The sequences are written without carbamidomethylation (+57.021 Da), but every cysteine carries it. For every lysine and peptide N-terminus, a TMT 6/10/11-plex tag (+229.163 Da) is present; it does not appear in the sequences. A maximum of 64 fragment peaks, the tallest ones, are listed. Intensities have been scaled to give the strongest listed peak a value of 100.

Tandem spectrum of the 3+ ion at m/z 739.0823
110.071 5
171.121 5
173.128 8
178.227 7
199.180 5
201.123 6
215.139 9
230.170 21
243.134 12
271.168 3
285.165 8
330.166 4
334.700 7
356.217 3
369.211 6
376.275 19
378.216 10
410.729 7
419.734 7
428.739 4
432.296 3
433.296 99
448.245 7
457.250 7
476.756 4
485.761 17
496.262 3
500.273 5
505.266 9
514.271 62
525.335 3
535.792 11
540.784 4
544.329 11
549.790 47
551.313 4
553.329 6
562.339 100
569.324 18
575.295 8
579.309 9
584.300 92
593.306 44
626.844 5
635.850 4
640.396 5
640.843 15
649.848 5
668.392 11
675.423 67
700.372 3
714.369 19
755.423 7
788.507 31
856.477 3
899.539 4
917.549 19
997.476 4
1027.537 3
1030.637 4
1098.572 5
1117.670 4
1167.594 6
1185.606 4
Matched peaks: y3 (562.339), y2 (433.296), b11-H2O(2+) (584.300), y4 (675.423), b9(2+) (514.271), b10(2+) (549.790), b11(2+) (593.306), y5 (788.507), cleaved tag (230.170), b13(2+) (714.369), y6 (917.549), y1 (376.275), b3 (569.324), b8(2+) (485.761), b12-H2O(2+) (640.843), int LE (243.134), b4 (668.392), y3-H2O (544.329), b5(2+) (378.216), b9-H2O(2+) (505.266), int LE-CO (215.139), int SL-CO (173.128), b3(2+) (285.165), b7(2+) (457.250), b5 (755.423), b7-H2O(2+) (448.245), b4(2+) (334.700), b6-H2O(2+) (419.734), b11-H2O (1167.594), b5-H2O(2+) (369.211), int SL (201.123), b10 (1098.572), b12(2+) (649.848), a4 (640.396), immonium H (110.071), b3-H2O (551.313), y6-H2O (899.539), b6(2+) (428.739), b10-H2O(2+) (540.784), int SLE (330.166), b8-H2O(2+) (476.756), y7 (1030.637), b11 (1185.606), y8 (1117.670), int LEL (356.217), b9 (1027.537), b6 (856.477)
Best hit: VSH[Oxidation]VSTGGGASLELLEGK
Confidence: 0.70
Next best: nothing close

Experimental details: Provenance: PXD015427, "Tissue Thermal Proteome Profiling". Material from Rattus norvegicus was analysed. Thermal proteome profiling is applied to tissues from animals dosed with the histone deacetylase inhibitor panobinostat, and to whole blood, to map proteome-wide thermal stability and organ-specific target and off-target engagement. Samples heated across a temperature range are multiplexed with TMT10 labels, so each run holds several temperature points. Cleavage enzyme: trypsin. Instrument = Q Exactive; fragmentation = HCD.